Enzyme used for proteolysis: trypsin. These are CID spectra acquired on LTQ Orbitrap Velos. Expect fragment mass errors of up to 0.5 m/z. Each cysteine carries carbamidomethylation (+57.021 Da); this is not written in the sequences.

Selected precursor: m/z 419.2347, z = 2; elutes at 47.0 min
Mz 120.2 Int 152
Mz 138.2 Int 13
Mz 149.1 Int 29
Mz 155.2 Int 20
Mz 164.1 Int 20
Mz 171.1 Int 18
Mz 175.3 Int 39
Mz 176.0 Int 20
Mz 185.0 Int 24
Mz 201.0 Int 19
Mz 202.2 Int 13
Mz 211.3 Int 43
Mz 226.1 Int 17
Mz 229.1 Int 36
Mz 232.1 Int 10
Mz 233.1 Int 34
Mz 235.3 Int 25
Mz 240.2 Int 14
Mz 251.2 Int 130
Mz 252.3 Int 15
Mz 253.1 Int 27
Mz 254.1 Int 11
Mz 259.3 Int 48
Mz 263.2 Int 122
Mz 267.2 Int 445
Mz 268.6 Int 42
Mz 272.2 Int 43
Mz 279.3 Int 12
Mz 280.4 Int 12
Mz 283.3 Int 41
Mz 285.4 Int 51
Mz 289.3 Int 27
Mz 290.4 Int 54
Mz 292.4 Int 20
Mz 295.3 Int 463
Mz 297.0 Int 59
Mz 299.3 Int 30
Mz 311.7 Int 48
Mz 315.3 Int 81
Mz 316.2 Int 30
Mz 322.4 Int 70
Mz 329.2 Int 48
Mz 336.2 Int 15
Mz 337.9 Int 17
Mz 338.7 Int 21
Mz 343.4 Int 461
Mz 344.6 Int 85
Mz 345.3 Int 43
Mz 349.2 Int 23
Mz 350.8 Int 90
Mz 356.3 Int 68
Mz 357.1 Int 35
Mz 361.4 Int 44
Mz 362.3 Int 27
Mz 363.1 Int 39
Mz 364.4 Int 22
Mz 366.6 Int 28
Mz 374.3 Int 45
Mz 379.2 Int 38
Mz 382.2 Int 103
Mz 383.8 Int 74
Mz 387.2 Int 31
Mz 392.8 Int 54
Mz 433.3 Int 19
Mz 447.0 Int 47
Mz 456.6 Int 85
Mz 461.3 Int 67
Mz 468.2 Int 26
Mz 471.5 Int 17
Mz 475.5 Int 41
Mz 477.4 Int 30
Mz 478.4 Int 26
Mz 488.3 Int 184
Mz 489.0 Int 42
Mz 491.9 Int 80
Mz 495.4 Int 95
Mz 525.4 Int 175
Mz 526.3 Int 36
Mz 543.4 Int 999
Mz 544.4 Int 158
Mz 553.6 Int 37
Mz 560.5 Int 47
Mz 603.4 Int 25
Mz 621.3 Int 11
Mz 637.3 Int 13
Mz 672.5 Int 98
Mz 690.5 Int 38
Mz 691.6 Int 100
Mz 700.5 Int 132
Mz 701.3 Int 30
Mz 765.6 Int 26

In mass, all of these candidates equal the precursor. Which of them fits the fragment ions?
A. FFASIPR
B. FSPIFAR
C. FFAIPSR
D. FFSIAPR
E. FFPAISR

D
How many b and y ions does each candidate match? 7 for A, 7 for B, 7 for C, 11 for D and 6 for E.

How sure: firm
Annotation:
ion	m/z
y5	543.4
b2	295.3
y3	343.4
a2	267.2
y5-H2O	525.4
y5 13C	544.4
b3	382.2
y6-H2O	672.5
b4	495.4
y4	456.6
y1	175.3
y6	690.5
y5-H2O 13C	526.3
b4-H2O	477.4